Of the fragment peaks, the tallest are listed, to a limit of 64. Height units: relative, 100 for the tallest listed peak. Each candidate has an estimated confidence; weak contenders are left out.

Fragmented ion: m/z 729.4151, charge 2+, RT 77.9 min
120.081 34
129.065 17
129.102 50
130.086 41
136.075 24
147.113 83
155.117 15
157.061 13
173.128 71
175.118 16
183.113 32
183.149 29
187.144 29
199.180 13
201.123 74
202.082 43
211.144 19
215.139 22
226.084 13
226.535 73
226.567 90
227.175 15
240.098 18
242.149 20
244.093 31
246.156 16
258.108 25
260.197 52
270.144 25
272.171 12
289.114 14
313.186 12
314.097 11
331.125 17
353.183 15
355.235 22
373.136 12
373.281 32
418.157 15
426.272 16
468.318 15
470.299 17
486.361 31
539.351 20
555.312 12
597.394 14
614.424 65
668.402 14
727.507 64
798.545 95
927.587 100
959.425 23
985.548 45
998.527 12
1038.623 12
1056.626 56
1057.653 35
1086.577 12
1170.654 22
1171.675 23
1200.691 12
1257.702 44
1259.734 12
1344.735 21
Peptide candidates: {"LSSNEEAIQLLIK": "very high"}
Formula: C64H112N16O22 | Calculated monoisotopic mass: 1456.8137 Da | Bonds covered: 11 of 12 | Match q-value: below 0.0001 | Source protein: Enolase (eno, H9UEN1) | Order not shown by the fragments: S3-N4
Matched peaks:
147.11  y1
260.20  y2
373.28  y3
486.36  y4
614.42  y5
727.51  y6
798.55  y7
927.59  y8
1056.63  y9
1257.70  y11
1344.74  y12
201.12  b2
129.10  y1-H2O
130.09  y1-NH3
597.39  y5-NH3
1038.62  y9-H2O
183.11  b2-H2O
270.14  b3-H2O
173.13  a2
199.18  int(LL-CO)
202.08  int(SN)
226.08  int(NE-H2O)
227.18  int(LL)
242.15  int(IQ)
244.09  int(NE)
289.11  int(SSN)
313.19  int(AIQ)
331.13  int(SNE)
355.24  int(IQL)
373.14  int(NEE)
418.16  int(SSNE)
426.27  int(AIQL)
468.32  int(IQLL)

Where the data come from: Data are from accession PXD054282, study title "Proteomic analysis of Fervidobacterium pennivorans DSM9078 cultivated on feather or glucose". Derived from Fervidobacterium pennivorans DSM 9078. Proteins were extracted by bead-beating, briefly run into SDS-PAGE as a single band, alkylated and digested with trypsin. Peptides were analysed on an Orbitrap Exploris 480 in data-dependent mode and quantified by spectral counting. Recorded for this sample: strain: DSM 9078; genome: CP003260. Proteins were digested with trypsin. Measurements were performed with Orbitrap Exploris 480 as the instrument.